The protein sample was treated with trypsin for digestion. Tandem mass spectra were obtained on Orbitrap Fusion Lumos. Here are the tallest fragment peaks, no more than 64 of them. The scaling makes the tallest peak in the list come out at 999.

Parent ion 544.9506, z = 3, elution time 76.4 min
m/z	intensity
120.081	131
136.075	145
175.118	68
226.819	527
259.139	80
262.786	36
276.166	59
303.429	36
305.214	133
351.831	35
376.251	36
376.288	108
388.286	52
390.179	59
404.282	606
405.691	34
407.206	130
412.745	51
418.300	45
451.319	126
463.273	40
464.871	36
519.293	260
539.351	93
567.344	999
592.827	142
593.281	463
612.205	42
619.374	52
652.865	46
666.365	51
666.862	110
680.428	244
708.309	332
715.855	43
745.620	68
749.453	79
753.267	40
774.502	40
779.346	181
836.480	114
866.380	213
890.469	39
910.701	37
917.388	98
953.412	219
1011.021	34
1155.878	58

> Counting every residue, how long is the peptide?
11 amino acid residues.

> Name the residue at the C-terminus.
Arginine, written R.

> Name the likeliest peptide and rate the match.
[+304.2071]-VYLSSADWMTR
Confidence: almost certain

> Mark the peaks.
136.075 [imm. Y] | 175.118 [y1] | 259.139 [y2-NH3] | 276.166 [y2] | 305.214 [intact tag] | 376.288 [a1] | 390.179 [y6²⁺] | 404.282 [b1] | 407.206 [y3] | 539.351 [a2] | 567.344 [b2] | 593.281 [y4] | 680.428 [b3] | 708.309 [y5] | 749.453 [b4-H2O] | 779.346 [y6] | 836.480 [b5-H2O] | 866.380 [y7] | 953.412 [y8]

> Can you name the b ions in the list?
b1, b2 and b3.